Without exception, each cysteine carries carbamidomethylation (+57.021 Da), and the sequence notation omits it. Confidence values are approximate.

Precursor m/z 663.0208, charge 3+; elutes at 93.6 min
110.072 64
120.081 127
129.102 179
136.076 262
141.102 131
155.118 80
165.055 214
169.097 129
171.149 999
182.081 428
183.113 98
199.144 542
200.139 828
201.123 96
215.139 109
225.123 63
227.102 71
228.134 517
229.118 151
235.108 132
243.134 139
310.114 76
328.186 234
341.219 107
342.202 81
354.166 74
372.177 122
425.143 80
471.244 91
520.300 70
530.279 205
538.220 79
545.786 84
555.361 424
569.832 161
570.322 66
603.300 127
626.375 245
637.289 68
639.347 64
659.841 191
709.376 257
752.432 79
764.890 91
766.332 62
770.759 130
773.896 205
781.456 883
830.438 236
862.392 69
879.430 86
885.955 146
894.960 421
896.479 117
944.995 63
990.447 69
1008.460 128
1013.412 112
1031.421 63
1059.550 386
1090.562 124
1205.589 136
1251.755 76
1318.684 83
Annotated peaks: 110.07 [imm H], 171.15 [a2], 199.14 [b2], 201.12 [int(VE-CO)], 215.14 [int(EL-CO)], 225.12 [int(EL-H2O)], 227.10 [int(PE)], 229.12 [int(VE)], 243.13 [int(EL)], 310.11 [int(DGH)], 328.19 [b3], 342.20 [int(VEL)], 354.17 [int(ELE-H2O)], 372.18 [int(ELE)], 425.14 [int(DGHD)], 471.24 [int(VELE)], 545.79 [y10²⁺], 555.36 [y5], 603.30 [y11²⁺], 659.84 [y12²⁺], 709.38 [y13²⁺], 764.89 [y14-H2O²⁺], 773.90 [y14²⁺], 781.46 [y7], 830.44 [y15²⁺], 885.96 [y16-H2O²⁺], 894.96 [y16²⁺], 896.48 [y8], 1090.56 [y10], 1205.59 [y11], 1318.68 [y12]
Best match: VVELEVLDGHDPEPGRLL (confidence 99%)
Mods: none
Chemical formula: C88H143N23O29
Precursor mass error: -0.8 ppm
Explained intensity: 54%
Backbone bonds with an ion: 10 of 17
Measured neutral mass: 1986.041 Da

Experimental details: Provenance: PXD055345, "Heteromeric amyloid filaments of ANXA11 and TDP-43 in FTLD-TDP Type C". Derived from Homo sapiens. Sample conditions: material: prefrontal cortex, sarkosyl-insoluble filament extract; clinical group: FTLD-TDP type C; extract: sarkosyl-insoluble, chymotrypsin digest; fraction: 3. Peptides were produced with chymotrypsin as the protease. Setup: Q Exactive Plus, HCD.